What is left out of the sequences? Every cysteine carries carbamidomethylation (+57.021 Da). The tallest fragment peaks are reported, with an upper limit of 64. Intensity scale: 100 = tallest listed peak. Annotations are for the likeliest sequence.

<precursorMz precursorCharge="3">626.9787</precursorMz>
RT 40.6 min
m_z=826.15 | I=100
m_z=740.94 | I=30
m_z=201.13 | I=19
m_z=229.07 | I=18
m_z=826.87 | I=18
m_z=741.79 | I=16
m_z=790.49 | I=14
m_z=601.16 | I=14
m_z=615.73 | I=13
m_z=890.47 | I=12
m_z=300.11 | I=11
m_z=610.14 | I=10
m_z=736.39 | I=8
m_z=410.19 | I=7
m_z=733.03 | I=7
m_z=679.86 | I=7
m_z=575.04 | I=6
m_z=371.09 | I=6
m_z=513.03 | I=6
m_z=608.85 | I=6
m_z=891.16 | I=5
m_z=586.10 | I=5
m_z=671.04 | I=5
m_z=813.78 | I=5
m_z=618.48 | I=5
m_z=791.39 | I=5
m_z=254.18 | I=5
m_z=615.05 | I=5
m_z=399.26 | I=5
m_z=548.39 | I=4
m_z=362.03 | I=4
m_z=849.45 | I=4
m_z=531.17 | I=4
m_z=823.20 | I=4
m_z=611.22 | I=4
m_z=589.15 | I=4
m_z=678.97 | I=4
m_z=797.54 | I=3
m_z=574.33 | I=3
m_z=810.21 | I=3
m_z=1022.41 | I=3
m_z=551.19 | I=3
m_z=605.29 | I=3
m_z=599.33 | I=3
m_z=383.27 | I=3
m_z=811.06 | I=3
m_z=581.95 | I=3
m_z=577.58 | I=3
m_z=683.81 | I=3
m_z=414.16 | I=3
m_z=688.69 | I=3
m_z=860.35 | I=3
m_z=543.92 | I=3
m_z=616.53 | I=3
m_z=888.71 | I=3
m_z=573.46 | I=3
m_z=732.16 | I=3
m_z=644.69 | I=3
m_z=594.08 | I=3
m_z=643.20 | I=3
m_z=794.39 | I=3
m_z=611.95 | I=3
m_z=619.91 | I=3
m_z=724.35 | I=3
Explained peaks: 254.18 (y2) | 383.27 (y3) | 599.33 (y5) | 736.39 (y6) | 849.45 (y7) | 610.14 (y11²⁺) | 683.81 (y12²⁺) | 740.94 (y13²⁺) | 790.49 (y14²⁺) | 826.15 (y15²⁺) | 890.47 (y16²⁺) | 229.07 (b2) | 300.11 (b3) | 399.26 (b4) | 860.35 (b8) | 201.13 (a2)
Candidate peptides:
  VEAVNM[Oxidation]AEGIIHDTETK[Label:13C(6)] (prob. 0.99)
Modified residues: oxidation on M6 and a heavy SILAC label on K17 | Intensity explained: 51% | Source protein: Stress-70 protein, mitochondrial (Hspa9, P38647) | Protein positions: 579-595 | Taxon: Mus musculus

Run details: Organism: Mus musculus. Bone/cartilage: DTT/IAA, 4 M GuHCl, trypsin; plasma and cryomilled skin: urea/SDS extraction, methanol/chloroform precipitation, trypsin; C18 SPE. Nano-LC (50 cm EASY-Spray, 60 min gradient) on Orbitrap Fusion Lumos or Q Exactive HF. Sample details: treatment: pulsed SILAC heavy lysine diet. Proteolysis: trypsin. Fragmentation technique: CID. Low-resolution MS/MS; allow 0.5 m/z on fragment masses.